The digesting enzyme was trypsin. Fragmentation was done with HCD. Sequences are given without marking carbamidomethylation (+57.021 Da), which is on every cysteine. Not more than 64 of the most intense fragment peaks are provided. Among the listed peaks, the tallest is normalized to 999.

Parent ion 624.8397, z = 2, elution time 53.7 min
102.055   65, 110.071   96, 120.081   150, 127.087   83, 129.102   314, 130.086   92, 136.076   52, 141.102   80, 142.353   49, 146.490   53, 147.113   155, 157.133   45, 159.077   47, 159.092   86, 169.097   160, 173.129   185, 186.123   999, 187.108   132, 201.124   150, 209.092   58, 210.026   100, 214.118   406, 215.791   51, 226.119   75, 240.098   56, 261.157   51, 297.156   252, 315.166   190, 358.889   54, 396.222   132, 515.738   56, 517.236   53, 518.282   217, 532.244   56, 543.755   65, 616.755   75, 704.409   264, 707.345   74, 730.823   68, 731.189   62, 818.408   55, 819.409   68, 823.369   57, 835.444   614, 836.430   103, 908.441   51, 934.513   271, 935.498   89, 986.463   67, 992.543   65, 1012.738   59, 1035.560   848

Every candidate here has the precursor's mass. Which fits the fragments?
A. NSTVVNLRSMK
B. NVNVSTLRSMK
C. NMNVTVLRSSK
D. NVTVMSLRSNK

Candidate D. The b and y ion matches total 1 for A, 4 for B, 1 for C and 9 for D.

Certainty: 99%
Explained peaks:
  147.113 y1
  261.157 y2
  704.409 y6
  835.444 y7
  934.513 y8
  1035.560 y9
  518.282 y9(2+)
  214.118 b2
  315.166 b3
  129.102 y1-18
  130.086 y1-17
  297.156 b3-18
  396.222 b4-18
  186.123 a2
  173.129 internal-VT-28
  201.124 internal-VT